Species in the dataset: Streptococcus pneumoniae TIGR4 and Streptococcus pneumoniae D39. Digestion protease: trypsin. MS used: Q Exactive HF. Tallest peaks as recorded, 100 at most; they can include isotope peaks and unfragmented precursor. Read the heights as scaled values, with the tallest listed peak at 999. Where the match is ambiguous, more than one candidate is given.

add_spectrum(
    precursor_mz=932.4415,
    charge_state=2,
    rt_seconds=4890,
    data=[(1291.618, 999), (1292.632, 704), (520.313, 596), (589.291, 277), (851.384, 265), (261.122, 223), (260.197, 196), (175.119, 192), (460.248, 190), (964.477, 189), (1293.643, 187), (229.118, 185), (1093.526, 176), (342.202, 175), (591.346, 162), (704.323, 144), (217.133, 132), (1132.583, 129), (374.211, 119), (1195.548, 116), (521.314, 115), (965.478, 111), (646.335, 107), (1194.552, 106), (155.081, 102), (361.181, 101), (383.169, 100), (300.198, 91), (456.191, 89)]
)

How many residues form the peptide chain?
A total of 17 residues.

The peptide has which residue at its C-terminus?
The residue is arginine (R).

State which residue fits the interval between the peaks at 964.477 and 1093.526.
The distance between the peaks is 129.049, which fits the residue mass of glutamate (E), 129.043.

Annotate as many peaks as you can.
175.119 = y1; 361.181 = y3; 460.248 = y4; 589.291 = y5; 704.323 = y6; 851.384 = y7; 964.477 = y8; 1093.526 = y9; 1194.552 = y10; 1291.618 = y11; 155.081 = internal GP; 229.118 = internal EV; 965.478 = y8 isotope; 1195.548 = y10 isotope; 1292.632 = y11 isotope; 1293.643 = y11 2nd isotope

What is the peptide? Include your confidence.
VGDGPFPTELFDEVGER, 99%

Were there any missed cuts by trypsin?
No, none.

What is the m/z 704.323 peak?
m/z 704.323, ion y6, the last 6 residues (DEVGER), charge 1+.